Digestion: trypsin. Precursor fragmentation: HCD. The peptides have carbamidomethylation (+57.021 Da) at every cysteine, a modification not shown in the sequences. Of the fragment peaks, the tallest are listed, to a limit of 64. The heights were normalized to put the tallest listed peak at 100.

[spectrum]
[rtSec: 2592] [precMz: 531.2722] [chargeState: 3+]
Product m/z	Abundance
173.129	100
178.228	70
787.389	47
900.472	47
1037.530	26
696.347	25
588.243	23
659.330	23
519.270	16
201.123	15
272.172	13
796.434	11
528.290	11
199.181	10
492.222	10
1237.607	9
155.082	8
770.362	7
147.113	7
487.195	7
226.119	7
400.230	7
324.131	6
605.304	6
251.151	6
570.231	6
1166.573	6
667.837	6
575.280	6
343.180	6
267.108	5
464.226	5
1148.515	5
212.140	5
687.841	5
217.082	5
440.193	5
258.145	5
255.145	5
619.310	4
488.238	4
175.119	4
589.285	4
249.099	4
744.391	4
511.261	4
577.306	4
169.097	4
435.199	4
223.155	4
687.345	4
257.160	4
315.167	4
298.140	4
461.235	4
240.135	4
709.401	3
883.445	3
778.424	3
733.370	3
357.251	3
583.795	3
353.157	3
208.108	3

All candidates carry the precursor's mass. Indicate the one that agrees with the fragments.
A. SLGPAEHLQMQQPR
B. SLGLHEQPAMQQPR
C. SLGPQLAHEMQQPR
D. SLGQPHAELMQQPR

Option: A; peptide: SLGPAEHLQMQQPR. Per candidate, the matched b and y ions number 17 for A, 9 for B, 11 for C and 9 for D.

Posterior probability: 99%
Interpreted peaks: 155.08 -> int(GP), 169.10 -> int(PA), 173.13 -> a2, 175.12 -> y1, 201.12 -> b2, 223.16 -> int(HL-CO), 226.12 -> int(QP), 240.14 -> b3-H2O, 249.10 -> int(EH-H2O), 251.15 -> int(HL), 255.15 -> y2-NH3, 258.15 -> b3, 267.11 -> int(EH), 272.17 -> y2, 298.14 -> int(PAE), 400.23 -> y3, 435.20 -> int(PAEH), 511.26 -> y4-NH3, 519.27 -> y8 2+, 528.29 -> y4, 575.28 -> y9-NH3 2+, 583.80 -> y9 2+, 619.31 -> y10 2+, 659.33 -> y5, 667.84 -> y11 2+, 687.35 -> y12-H2O 2+, 687.84 -> y12-H2O 2+ 13C, 696.35 -> y12 2+, 770.36 -> y6-NH3, 787.39 -> y6, 883.45 -> y7-NH3, 900.47 -> y7, 1037.53 -> y8, 1166.57 -> y9, 1237.61 -> y10